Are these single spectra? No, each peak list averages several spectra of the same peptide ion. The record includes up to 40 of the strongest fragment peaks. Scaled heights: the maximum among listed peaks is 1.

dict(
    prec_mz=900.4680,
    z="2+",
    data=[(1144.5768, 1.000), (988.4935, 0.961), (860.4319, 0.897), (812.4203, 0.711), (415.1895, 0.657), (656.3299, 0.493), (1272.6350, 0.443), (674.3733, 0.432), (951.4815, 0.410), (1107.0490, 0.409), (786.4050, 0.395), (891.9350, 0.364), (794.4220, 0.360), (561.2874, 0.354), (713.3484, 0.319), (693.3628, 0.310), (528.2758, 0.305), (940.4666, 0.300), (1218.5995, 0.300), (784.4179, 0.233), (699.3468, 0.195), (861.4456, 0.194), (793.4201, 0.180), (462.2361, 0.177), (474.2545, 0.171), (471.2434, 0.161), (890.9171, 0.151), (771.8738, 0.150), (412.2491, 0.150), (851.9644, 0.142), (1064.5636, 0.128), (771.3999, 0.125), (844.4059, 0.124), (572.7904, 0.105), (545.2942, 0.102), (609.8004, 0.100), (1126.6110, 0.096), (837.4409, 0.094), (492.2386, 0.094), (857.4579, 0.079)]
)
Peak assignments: 474.2545 [y4]; 561.2874 [y5 +S]; 674.3733 [y6 +L]; 860.4319 [y8 +GE]; 988.4935 [y9 +Q]; 1144.5768 [y11 +GV]; 572.7904 [y11++]; 1272.6350 [y12 +Q]; 693.3628 [y13++ +L]; 786.4050 [y14++ +W]; 415.1895 [b3 +IDW]; 528.2758 [b4 +L]; 656.3299 [b5 +Q]; 713.3484 [b6 +G]; 812.4203 [b7 +V]; 940.4666 [b8 +Q]; 794.4220 [b7-H2O]; 784.4179 [a7]; 891.9350 [prec-NH3++]; 861.4456 [y8 M+1]
First choice: IDWLQGVQGELSAVER (99%)
Modified residues: none
Backbone bonds with an ion: 10 of 15
Order taken from the database: I1-D2, G9-E10, A13-R16

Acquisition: The sample comes from Zea mays. Fragmentation technique: CID.